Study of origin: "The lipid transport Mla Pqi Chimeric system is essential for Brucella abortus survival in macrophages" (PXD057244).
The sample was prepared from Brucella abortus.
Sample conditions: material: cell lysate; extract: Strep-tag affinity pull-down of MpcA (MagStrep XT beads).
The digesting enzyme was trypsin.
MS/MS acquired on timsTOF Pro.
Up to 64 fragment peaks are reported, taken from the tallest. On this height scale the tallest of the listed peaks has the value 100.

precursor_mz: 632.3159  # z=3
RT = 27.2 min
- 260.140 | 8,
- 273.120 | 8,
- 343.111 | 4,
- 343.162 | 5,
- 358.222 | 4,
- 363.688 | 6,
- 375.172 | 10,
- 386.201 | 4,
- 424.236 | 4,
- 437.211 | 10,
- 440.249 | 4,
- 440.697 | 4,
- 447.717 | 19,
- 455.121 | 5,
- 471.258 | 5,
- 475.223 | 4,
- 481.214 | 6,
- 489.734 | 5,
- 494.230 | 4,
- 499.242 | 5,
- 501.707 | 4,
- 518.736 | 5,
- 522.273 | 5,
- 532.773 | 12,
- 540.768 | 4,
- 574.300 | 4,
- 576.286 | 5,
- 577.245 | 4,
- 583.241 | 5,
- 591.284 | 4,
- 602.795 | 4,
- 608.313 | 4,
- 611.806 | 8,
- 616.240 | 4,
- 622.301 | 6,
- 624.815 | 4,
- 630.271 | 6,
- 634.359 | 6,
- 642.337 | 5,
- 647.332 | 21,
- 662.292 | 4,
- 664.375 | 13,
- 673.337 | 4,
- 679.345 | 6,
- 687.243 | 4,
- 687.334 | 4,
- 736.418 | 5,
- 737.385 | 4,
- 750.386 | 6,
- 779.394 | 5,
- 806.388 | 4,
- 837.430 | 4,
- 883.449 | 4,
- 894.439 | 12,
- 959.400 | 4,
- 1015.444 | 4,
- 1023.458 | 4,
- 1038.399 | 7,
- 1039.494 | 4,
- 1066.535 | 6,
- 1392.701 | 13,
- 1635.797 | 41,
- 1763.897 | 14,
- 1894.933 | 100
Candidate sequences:
#1 MKDQVAASGLDDKVFDR: 99%
Mods: none
Molecular formula: C80H131N23O28S
Explained intensity: 62%
Bonds covered: 12 of 16
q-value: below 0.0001
Precursor neutral mass: 1893.926 Da
Order not fixed by the main ion series: G9-L10, K13-V14, F15-R17
Peak identities:
mz,ion
260.140,b2
273.120,y2-NH3
343.162,internal-DQV
363.688,b7-H2O++
375.172,b3
437.211,y3
447.717,y7++
471.258,internal-KDQV
532.773,y9++
576.286,y10++
602.795,y11-H2O++
611.806,y11++
647.332,y12++
664.375,y5
673.337,b6
779.394,y6
894.439,y7
1392.701,y13
1635.797,y15
1763.897,y16
1894.933,precursor